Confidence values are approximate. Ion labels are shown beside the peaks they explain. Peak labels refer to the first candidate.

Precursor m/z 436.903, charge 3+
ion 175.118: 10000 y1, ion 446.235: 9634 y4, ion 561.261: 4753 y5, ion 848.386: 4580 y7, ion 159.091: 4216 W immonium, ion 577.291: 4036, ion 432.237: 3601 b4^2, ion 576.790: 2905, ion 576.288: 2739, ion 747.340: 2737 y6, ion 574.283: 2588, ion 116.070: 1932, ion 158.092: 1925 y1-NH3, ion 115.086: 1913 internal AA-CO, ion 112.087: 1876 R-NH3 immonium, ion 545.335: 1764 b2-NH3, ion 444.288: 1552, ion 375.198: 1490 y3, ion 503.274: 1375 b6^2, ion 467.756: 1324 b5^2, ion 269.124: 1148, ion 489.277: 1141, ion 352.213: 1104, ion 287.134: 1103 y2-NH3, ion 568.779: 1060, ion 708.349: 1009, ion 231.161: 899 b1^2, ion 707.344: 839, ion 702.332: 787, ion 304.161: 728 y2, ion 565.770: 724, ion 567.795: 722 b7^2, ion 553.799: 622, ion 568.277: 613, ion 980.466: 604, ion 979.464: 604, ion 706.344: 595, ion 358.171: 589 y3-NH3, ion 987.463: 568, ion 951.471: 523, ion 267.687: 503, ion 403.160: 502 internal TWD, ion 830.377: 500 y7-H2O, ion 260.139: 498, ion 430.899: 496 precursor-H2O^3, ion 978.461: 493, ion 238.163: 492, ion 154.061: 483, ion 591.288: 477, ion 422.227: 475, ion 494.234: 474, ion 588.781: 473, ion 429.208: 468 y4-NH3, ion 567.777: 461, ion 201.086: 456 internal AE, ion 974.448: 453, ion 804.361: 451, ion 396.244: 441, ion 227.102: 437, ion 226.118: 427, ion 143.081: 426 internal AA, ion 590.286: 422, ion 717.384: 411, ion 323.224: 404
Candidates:
- (+304.21)-RTWDAAER [0.99]
Modifications: a TMTpro tag on the N-terminus; Chemical formula: C50[13C]7H90N16[15N]2O17; Calculated mass: 1307.6907 Da; Bonds covered: 7 of 7; Taxon: Homo sapiens; Order taken from the database: none

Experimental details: Origin (species): Homo sapiens. Proteolysis was carried out with trypsin. Spectra were recorded on Orbitrap Exploris 480 using HCD fragmentation.